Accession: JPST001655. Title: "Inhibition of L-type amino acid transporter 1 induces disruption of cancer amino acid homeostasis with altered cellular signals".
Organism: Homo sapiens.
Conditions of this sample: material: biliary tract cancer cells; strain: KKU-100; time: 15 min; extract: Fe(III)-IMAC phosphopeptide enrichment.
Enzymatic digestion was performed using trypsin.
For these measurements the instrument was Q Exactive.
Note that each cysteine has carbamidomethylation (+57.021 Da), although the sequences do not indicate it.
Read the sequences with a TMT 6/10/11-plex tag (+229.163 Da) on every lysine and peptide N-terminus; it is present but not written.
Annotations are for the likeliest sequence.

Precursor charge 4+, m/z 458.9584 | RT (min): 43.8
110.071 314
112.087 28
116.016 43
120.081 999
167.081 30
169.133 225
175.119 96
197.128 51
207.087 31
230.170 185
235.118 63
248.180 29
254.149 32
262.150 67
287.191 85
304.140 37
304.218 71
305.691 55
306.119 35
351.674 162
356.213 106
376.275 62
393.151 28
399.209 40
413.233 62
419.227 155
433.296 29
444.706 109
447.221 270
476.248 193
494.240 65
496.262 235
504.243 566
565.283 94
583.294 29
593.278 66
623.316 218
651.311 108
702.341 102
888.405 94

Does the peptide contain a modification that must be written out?
Modified: yes (phosphorylation on S10).

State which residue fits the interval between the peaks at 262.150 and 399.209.
A difference of 137.059 is observed; it matches histidine (H), residue mass 137.059.

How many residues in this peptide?
Residues: 14.

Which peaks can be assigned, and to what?
175.119 -> y1, 262.150 -> y2, 399.209 -> y3, 496.262 -> y4, 287.191 -> b1, 447.221 -> b2, 504.243 -> b3, 651.311 -> b4, 565.283 -> y5-H3PO4, 702.341 -> y6-H3PO4, 351.674 -> y6-H3PO4++, 888.405 -> y8-H3PO4, 444.706 -> y8-H3PO4++, 494.240 -> y9-H3PO4++, 419.227 -> a2, 476.248 -> a3, 623.316 -> a4, 169.133 -> PV-CO internal, 197.128 -> PV internal, 235.118 -> PH internal, 254.149 -> PVG internal, 110.071 -> imm(H), 112.087 -> imm(R-NH3), 120.081 -> imm(F), 230.170 -> tag ion

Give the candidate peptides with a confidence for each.
GCGFPVGEHS(ph)PHSR (almost certain)